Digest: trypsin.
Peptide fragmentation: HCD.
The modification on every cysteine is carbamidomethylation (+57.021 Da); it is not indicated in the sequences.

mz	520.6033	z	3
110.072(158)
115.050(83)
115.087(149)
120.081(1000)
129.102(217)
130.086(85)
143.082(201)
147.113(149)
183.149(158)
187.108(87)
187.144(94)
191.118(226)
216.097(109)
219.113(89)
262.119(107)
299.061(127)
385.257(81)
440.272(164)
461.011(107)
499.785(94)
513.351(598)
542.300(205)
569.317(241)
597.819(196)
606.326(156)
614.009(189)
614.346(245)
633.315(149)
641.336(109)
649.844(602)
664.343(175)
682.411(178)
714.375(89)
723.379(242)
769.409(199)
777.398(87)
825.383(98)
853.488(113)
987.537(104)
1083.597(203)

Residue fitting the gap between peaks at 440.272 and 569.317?
The peaks are 129.045 apart, matching glutamate (E) with residue mass 129.043.

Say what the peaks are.
147.113 -> y1, 440.272 -> y3, 569.317 -> y4, 1083.597 -> y9, 542.300 -> y9++, 606.326 -> y10++, 649.844 -> y11++, 723.379 -> y12++, 115.050 -> b1, 262.119 -> b2, 129.102 -> y1-H2O, 130.086 -> y1-NH3, 597.819 -> y10-NH3++, 641.336 -> y11-NH3++, 714.375 -> y12-H2O++, 216.097 -> internal SQ, 110.072 -> imm(H), 120.081 -> imm(F)

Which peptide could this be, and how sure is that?
(carb)-AFSQSSNLIEHRK
How sure: firm

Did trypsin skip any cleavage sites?
1, after R12.

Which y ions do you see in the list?
y1, y3, y4, y9, y10, y11 and y12.

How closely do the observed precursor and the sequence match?
The error is +1.8 ppm, given a calculated m/z of 520.6023.

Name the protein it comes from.
Zinc finger protein 70 (ZNF70, Q9UC06), residues 316 to 328.